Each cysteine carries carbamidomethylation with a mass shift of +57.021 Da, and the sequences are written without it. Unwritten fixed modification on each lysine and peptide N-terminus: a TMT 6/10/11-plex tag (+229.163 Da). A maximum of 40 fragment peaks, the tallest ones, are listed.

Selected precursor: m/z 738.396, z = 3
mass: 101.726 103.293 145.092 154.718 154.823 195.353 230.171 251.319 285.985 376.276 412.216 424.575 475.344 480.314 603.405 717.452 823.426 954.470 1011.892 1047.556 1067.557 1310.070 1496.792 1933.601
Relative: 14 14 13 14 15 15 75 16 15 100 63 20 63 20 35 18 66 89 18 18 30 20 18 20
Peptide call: HINNDMIVTDNNGAVK [very strong, 99%]
Chemical formula: C88[13C]8H159N25[15N]2O30S
Calculated mass: 2212.1676 Da
Backbone bonds with an ion: 9 of 15
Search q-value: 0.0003
Protein's organism: Homo sapiens
Order not shown by the fragments: H1-I2, N3-D5, T9-N11, G13-A14
Peaks accounted for: y1 at 376.276 | b6 at 954.470 | whole tag at 230.171 | b5 at 823.426 | b5++ at 412.216 | y2 at 475.344 | y4 at 603.405 | b7 at 1067.557 | b2 at 480.314 | y8 at 1047.556 | y5 at 717.452

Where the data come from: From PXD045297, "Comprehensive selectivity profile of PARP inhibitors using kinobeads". Sample species: Homo sapiens. Kinobeads competition pull-down with PARP inhibitors (olaparib, talazoparib, niraparib) in a lysate mix of human cell lines and placenta, in a 9-point dose-response with TMT quantification. The aim is to find kinase off-targets of each inhibitor. Experimental condition: material: lysate mix of HEK293, K-562, HepG2 cells and placenta; method: kinobeads pull-down, TMT labelled. Cleavage enzyme: trypsin.